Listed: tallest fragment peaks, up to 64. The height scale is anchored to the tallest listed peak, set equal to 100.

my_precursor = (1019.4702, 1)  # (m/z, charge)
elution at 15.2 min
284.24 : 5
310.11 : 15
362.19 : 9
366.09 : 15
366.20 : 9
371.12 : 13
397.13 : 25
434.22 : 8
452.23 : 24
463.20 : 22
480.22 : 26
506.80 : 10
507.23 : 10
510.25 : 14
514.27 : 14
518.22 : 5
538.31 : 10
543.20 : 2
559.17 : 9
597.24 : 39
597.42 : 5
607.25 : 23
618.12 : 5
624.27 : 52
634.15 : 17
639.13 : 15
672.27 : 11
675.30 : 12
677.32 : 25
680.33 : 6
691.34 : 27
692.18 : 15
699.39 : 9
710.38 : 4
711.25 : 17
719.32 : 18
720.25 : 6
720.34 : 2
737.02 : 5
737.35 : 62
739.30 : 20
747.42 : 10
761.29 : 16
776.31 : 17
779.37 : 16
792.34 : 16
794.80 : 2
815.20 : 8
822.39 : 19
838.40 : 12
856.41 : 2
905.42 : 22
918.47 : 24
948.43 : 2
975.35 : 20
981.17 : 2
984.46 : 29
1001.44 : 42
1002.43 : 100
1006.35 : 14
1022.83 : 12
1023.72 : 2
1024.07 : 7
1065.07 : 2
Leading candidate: NIDHGSITY
Confidence in the match: firm
Molecular formula: C44H66N12O16
Error: -8.9 ppm
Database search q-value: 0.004
Protein match: DENN domain-containing protein 3 (DENND3, A2RUS2)
Location: 287-295
Protein's organism: Homo sapiens
Stretches of unproven order: G5-S6
Annotation: 310.11 internal DHG | 452.23 a4 | 463.20 b4-17 | 480.22 b4 | 607.25 b6-17 | 624.27 b6 | 677.32 y6 | 719.32 b7-18 | 720.34 b7-17 | 737.35 b7 | 792.34 y7 | 838.40 b8 | 905.42 y8 | 1001.44 prec-18 | 1002.43 prec-17

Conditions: Sample source (organism): Homo sapiens. Sample conditions: material: pleural effusion cells; clinical group: epithelioid malignant pleural mesothelioma; extract: HLA class I peptides (W6/32 immunoprecipitation). Protease treatment was omitted before the peptides were measured. Spectra from Bruker Daltonics timsTOF series.